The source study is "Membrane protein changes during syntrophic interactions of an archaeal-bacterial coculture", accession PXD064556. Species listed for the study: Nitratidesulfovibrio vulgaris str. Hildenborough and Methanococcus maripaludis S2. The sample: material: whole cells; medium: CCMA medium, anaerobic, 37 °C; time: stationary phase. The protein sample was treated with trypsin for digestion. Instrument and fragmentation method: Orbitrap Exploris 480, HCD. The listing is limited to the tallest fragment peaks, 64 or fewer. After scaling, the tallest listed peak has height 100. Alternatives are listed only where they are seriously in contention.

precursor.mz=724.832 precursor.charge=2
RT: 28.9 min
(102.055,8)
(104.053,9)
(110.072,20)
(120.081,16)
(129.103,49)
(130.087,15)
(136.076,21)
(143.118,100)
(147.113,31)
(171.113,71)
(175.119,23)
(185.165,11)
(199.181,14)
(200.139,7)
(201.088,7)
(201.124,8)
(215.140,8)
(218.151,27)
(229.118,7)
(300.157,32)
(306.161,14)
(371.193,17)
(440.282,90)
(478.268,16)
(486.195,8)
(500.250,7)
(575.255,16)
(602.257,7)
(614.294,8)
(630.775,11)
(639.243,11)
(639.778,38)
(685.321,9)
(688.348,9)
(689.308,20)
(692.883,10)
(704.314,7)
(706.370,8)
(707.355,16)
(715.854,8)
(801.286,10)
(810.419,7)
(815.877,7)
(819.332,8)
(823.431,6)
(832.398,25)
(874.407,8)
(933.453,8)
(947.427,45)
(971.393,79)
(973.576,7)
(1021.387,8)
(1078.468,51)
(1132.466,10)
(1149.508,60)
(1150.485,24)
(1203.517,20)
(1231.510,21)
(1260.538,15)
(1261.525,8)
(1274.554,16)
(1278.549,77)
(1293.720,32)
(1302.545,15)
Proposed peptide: AVEAMDFANPYAK, carrying a sodium ion in place of a proton (+21.982 Da) at an undetermined site (very likely)
Protein's organism: Methanococcus maripaludis | Neutral mass: 1447.649 Da
Ions assigned: immonium E = 102.055, immonium M = 104.053, immonium F = 120.081, y1-H2O+ = 129.103, y1-NH3+ = 130.087, immonium Y = 136.076, a2+ = 143.118, y1+ = 147.113, b2+ = 171.113, y2-H2O+ = 200.139, int. EA = 201.088, y2-NH3+ = 201.124, y2+ = 218.151, int. VE = 229.118, b3+ = 300.157, b4+ = 371.193, y4+ = 478.268, y10++ = 575.255, y11-H2O++ = 630.775, b6+ = 639.243, y11++ = 639.778, y12++ = 689.308, y7+ = 810.419, y8+ = 947.427, b9+ = 971.393, y9+ = 1078.468, y10+ = 1149.508, a11+ = 1203.517, b11+ = 1231.510, y11-H2O+ = 1260.538, y11-NH3+ = 1261.525, a12+ = 1274.554, y11+ = 1278.549, b12+ = 1302.545